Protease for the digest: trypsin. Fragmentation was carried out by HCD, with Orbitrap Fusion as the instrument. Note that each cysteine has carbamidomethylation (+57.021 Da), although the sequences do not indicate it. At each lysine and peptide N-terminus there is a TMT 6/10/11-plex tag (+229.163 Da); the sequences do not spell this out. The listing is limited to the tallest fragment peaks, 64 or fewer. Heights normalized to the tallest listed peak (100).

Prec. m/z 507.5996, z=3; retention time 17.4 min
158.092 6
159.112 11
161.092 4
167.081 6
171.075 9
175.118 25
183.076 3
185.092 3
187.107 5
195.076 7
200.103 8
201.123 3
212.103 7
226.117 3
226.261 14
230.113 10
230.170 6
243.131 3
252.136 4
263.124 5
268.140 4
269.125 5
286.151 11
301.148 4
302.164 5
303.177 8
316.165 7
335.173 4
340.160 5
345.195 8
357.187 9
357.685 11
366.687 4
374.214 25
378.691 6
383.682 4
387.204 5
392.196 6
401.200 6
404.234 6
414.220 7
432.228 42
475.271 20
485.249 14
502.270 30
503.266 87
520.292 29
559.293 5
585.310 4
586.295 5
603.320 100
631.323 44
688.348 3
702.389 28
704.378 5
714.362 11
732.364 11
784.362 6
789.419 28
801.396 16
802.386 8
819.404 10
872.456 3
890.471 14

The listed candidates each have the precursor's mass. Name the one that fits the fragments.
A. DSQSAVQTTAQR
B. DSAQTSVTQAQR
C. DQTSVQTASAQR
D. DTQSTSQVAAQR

Best fit: B
The number of matched b and y ions is 7 for A, 15 for B, 4 for C and 4 for D.

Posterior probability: 0.99
Marked peaks: 158.092 (y1-NH3), 159.112 (SV-CO internal), 175.118 (y1), 187.107 (SV internal), 200.103 (AQ internal), 201.123 (VT internal), 212.103 (QT-H2O internal), 230.113 (QT internal), 230.170 (cleaved tag), 286.151 (y2-NH3), 301.148 (AQT internal), 302.164 (y5^2), 303.177 (y2), 345.195 (b1), 357.187 (y3-NH3), 374.214 (y3), 404.234 (a2), 414.220 (b2-H2O), 432.228 (b2), 475.271 (a3), 485.249 (b3-H2O), 502.270 (y4), 503.266 (b3), 585.310 (y5-H2O), 586.295 (y5-NH3), 603.320 (y5), 631.323 (b4), 702.389 (y6), 704.378 (a5), 714.362 (b5-H2O), 732.364 (b5), 789.419 (y7), 801.396 (b6-H2O), 802.386 (b6-NH3), 819.404 (b6), 872.456 (y8-H2O), 890.471 (y8)